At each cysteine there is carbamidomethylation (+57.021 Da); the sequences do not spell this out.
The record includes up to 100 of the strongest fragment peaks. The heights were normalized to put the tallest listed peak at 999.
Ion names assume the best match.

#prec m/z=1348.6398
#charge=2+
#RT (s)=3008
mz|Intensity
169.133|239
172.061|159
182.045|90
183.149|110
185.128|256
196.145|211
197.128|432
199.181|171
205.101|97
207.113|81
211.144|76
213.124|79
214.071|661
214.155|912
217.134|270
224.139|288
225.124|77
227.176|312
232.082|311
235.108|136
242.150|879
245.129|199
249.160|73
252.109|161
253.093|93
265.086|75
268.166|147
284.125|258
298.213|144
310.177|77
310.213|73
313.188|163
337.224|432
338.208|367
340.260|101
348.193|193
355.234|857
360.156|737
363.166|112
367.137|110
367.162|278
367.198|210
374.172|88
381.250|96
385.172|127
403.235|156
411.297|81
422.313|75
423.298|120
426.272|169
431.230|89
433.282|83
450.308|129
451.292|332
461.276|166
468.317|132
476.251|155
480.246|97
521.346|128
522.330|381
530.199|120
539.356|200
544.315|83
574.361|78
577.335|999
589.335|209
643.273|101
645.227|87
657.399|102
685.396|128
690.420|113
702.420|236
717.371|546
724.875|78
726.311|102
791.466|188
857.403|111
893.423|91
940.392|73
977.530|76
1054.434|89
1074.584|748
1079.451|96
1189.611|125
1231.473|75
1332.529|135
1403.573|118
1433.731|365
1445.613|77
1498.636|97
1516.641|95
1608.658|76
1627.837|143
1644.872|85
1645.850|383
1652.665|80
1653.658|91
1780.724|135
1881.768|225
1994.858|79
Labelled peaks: 265.086 = y2 +MD, 1079.451 = y9, 1652.665 = y14, 1780.724 = y16 +GA, 1881.768 = y17 +T, 1994.858 = y18 +I, 242.150 = b2 +QI, 355.234 = b3 +L, 468.317 = b4 +I, 539.356 = b5 +A, 702.420 = b6 +Y, 224.139 = b2-H2O, 225.124 = b2-NH3, 337.224 = b3-H2O, 338.208 = b3-NH3, 450.308 = b4-H2O, 451.292 = b4-NH3, 521.346 = b5-H2O, 522.330 = b5-NH3, 685.396 = b6-NH3, 214.155 = a2, 298.213 = internal LIA, 340.260 = internal ILI, 348.193 = internal IAY, 367.137 = internal DHN, 411.297 = internal ILIA, 461.276 = internal LIAY, 530.199 = internal DHNY, 1653.658 = y14 isotope
Suggested sequence: QILIAYITGATNGWDHNYDALTMD
Est. probability: 0.90
Chemical formula: C120H178N30O39S
Theoretical neutral mass: 2695.2588 Da
Precursor mass error: +2.3 ppm
Cleavages seen: 10 of 23
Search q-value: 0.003
Neutral mass: 2695.265 Da
Residues the ladder does not order: Q1-I2, G9-A10, T11-D15, H16-T22, M23-D24

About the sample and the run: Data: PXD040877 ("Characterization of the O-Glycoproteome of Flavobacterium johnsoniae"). The material is from Flavobacterium johnsoniae UW101. Recorded for this sample: strain: UW101; extract: SDS-PAGE gel bands, trypsin digest. Proteolysis: trypsin. Acquisition was done on Orbitrap Fusion Lumos.